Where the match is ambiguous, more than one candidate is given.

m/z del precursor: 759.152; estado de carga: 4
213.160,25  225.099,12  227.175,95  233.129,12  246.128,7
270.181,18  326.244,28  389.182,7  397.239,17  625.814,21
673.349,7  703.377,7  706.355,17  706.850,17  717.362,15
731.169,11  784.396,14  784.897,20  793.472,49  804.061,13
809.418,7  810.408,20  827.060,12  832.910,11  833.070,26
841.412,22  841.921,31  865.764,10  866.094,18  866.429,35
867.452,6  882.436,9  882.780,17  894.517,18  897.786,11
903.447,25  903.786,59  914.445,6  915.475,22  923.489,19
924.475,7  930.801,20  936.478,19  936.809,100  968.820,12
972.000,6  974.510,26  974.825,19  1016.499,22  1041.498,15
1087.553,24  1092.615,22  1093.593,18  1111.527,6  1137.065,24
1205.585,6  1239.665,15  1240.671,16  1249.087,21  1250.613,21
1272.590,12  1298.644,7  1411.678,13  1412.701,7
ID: ILVLVSHSQDFLNGVC[+57.0215]TNIIHM[+15.9949]HNKK
P(correct): 90%
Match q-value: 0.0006
From protein: ATP-binding cassette sub-family F member 2 (Abcf2, Q99LE6)
Location: 282-307
Organism: Mus musculus
Order not fixed by the main ion series: V5-D10, G14-V15, C16-I19, M22-H23, N24-K26
Peak assignments: 227.175 (b(2)); 326.244 (b(3)); 673.349 (y(5)); 706.355 (y(11)^2); 706.850 (y(11)^2 M+1); 784.396 (y(13)^2); 784.897 (y(13)^2 M+1); 809.418 (y(14)-64^2); 810.408 (y(6)); 832.910 (y(14)-17^2); 841.412 (y(14)^2); 841.921 (y(14)^2 M+1); 865.764 (y(22)^3); 866.094 (y(22)^3 M+1); 866.429 (y(22)^3 M+2); 882.436 (b(23)^3); 903.447 (y(23)^3); 903.786 (y(23)^3 M+1); 923.489 (y(7)); 936.478 (y(24)^3); 1092.615 (b(10)); 1239.665 (b(11)); 1240.671 (b(11) M+1); 1411.678 (y(11))

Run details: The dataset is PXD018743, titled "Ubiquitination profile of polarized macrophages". The sample was taken from Mus musculus. Experimental condition: material: macrophages; treatment: interleukin-4; extract: K-ε-GG ubiquitin remnant peptide enrichment. Proteins were proteolysed with trypsin. Mass spectrometer: Q Exactive. Fragmentation method: HCD.